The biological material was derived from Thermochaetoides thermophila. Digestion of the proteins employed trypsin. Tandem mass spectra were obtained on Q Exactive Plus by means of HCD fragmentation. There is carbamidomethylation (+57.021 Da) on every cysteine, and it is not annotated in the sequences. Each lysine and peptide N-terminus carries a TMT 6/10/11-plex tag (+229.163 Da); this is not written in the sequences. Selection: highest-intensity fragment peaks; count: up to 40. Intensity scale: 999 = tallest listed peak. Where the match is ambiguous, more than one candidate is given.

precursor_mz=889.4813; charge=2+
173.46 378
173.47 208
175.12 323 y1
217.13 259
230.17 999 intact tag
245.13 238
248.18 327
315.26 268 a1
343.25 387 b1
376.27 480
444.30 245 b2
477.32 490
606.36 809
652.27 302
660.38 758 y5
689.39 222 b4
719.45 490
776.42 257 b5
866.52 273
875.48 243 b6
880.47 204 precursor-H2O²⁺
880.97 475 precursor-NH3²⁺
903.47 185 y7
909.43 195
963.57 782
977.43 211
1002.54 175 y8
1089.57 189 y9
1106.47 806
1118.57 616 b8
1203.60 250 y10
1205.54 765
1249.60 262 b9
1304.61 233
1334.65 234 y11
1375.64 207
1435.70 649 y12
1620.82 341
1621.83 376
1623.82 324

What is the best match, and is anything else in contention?
ITMNSVQDMIIQR - 99%

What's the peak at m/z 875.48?
That's b6 at m/z 875.48, in other words the first 6 residues (ITMNSV), charge 1+.

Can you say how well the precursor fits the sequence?
Since the calculated m/z is 889.4787, the error works out to +2.9 ppm.

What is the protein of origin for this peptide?
Guanine nucleotide-binding protein alpha-like protein (CTHT_0062580, G0SE63, Chaetomium thermophilum), residues 308 to 320.

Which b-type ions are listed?
b1, b2, b4, b5, b6, b8 and b9.